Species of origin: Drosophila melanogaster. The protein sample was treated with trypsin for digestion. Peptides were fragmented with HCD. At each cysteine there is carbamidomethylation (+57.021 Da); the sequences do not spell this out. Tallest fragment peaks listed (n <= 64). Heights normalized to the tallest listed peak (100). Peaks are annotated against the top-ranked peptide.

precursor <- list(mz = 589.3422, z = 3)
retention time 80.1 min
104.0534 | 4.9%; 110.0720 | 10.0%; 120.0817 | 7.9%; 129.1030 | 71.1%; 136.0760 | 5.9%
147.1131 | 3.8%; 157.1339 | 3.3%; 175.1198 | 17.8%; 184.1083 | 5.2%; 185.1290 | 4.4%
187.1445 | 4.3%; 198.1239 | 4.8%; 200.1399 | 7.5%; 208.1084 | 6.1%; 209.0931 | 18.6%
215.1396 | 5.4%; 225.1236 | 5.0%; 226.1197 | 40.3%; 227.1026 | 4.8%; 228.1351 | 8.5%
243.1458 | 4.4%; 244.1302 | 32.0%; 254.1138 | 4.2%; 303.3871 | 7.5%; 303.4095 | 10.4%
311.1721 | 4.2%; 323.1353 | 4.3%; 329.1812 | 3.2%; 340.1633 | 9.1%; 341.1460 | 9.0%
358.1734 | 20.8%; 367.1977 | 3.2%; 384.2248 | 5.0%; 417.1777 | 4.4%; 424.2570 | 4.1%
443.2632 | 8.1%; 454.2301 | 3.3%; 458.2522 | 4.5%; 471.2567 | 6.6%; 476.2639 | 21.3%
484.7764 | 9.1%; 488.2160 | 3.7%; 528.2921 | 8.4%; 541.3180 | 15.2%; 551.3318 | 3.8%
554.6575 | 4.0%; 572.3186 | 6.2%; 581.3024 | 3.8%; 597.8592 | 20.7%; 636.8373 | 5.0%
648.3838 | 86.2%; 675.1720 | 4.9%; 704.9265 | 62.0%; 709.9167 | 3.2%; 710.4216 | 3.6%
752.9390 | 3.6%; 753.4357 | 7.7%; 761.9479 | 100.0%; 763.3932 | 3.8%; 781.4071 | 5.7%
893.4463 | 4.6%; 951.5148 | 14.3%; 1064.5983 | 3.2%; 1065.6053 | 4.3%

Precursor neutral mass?
First m/z − 1.00728, then × 3: 1765.005 Da.

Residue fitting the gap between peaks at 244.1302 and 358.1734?
The gap equals 114.0432 and corresponds to asparagine (N), which has a residue mass of 114.0429.

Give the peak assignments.
175.1198 = y1 +R | 528.2921 = y4 +PQQ | 484.7764 = y8++ | 541.3180 = y9++ +I | 597.8592 = y10++ +L | 648.3838 = y11++ +T | 704.9265 = y12++ +I | 761.9479 = y13++ +N | 244.1302 = b2 +DK | 358.1734 = b3 +N | 471.2567 = b4 +I | 781.4071 = y6-NH3 | 951.5148 = y8-NH3 | 476.2639 = y8-NH3++ | 752.9390 = y13-H2O++ | 753.4357 = y13-NH3++ | 226.1197 = b2-H2O | 227.1026 = b2-NH3 | 340.1633 = b3-H2O | 341.1460 = b3-NH3 | 454.2301 = b4-NH3 | 1065.6053 = b10-NH3 | 443.2632 = a4 | 187.1445 = internal-IT-CO | 200.1399 = internal-NI-CO | 215.1396 = internal-IT | 228.1351 = internal-NI | 243.1458 = internal-KN | 311.1721 = internal-NIT-H2O | 329.1812 = internal-NIT

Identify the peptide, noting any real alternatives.
DKNITLIGINRPQQR
Chance of being right: 99%

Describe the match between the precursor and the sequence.
The m/z should be 589.3392 in theory, so the error is +5.0 ppm.

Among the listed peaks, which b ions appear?
b2, b3 and b4.